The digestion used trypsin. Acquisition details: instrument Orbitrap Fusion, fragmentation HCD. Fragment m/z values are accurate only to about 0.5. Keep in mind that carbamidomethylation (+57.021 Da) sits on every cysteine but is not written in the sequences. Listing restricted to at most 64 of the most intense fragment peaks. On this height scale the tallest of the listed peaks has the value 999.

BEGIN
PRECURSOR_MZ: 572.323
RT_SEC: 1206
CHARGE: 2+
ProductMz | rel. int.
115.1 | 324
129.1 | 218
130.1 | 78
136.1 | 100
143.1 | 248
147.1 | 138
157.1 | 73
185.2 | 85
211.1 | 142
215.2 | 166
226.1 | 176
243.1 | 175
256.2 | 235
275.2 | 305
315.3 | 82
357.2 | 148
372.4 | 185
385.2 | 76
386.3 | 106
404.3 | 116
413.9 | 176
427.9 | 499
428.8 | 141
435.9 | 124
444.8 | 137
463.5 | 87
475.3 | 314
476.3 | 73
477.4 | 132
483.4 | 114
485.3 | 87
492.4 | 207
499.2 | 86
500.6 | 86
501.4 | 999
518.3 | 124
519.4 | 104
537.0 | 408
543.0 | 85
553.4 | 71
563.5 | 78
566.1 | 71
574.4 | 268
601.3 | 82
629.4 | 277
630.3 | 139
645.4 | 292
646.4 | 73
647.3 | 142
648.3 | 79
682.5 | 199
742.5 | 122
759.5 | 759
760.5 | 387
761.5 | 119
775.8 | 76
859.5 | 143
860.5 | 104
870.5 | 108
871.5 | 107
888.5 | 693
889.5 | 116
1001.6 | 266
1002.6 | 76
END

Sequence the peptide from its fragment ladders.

Neutral precursor mass: 1142.631 Da, from m/z 572.323 at charge 2+.

y ladder (C-terminus first), start = water + proton (19.018):
y1 147.1: +128.1 = K/Q
y2 275.2: +128.1 = K/Q
y3 404.3: +129.1 = E
y4 475.3: +71.0 = A
y5 574.4: +99.1 = V
y6 645.4: +71.0 = A
y7 759.5: +114.1 = N
y8 888.5: +129.0 = E
y9 1001.6: +113.1 = L/I
Remainder from the last y ion to MH+: 142.0 = maybe A + A

b-ion series, N-terminus onward, starting at 1.007 (a proton):
b2 143.1: +142.1 = maybe A + A
b3 256.2: +113.1 = L/I
b4 385.2: +129.0 = E
b5 499.2: +114.0 = N

Partial sequence: [142.1 Da]LENAVAE(K/Q)(K/Q). Each L may be isoleucine.

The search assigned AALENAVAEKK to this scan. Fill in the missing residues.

142.1 = AA (calculated 142.074)
The whole peptide comes to 1142.630 Da, against 1142.631 measured.

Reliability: confident
Marked peaks:
mz,ion
115.1,a2
129.1,y1-H2O
143.1,b2
147.1,y1
256.2,b3
275.2,y2
357.2,a4
385.2,b4
386.3,y3-H2O
404.3,y3
444.8,y8++
475.3,y4
476.3,y4 isotope
499.2,b5
501.4,y9++
537.0,y10++
553.4,b6-NH3
563.5,parent-H2O++
574.4,y5
645.4,y6
646.4,y6 isotope
742.5,y7-NH3
759.5,y7
760.5,y7 isotope
870.5,y8-H2O
888.5,y8
889.5,y8 isotope
1001.6,y9
1002.6,y9 isotope